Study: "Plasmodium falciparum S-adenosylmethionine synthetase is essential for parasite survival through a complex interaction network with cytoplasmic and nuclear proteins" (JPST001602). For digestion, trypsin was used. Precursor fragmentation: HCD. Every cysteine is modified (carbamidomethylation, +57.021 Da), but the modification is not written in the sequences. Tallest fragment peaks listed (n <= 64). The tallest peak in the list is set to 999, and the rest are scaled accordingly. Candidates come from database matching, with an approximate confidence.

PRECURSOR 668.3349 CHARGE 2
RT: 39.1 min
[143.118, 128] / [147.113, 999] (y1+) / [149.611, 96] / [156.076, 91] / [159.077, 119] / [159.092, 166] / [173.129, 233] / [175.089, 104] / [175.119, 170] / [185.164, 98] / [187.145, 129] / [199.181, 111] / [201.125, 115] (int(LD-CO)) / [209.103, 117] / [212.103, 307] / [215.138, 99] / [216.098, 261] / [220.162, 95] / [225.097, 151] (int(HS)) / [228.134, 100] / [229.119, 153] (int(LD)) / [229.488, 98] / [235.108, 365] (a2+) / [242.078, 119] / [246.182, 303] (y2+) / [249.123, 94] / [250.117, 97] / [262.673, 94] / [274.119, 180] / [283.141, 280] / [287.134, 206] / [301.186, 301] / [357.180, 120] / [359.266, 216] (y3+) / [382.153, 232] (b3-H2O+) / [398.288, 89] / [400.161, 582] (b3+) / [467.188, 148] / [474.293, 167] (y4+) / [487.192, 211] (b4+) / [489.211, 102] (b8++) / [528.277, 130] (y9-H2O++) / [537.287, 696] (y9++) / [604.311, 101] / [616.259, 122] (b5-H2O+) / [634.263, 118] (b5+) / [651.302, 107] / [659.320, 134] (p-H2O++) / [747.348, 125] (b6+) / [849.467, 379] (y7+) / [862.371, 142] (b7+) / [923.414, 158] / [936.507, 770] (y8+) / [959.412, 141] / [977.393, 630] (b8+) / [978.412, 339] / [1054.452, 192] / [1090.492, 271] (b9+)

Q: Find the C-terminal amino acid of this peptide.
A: Lysine, i.e. K.

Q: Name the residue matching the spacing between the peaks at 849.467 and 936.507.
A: The step is 87.040; serine (S) has residue mass 87.032 and matches it.

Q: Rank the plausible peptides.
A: {"DFHSFLDDIVK": "almost certain, 99%"}

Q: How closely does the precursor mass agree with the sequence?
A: Error in ppm: +3.4 (calculated m/z 668.3326).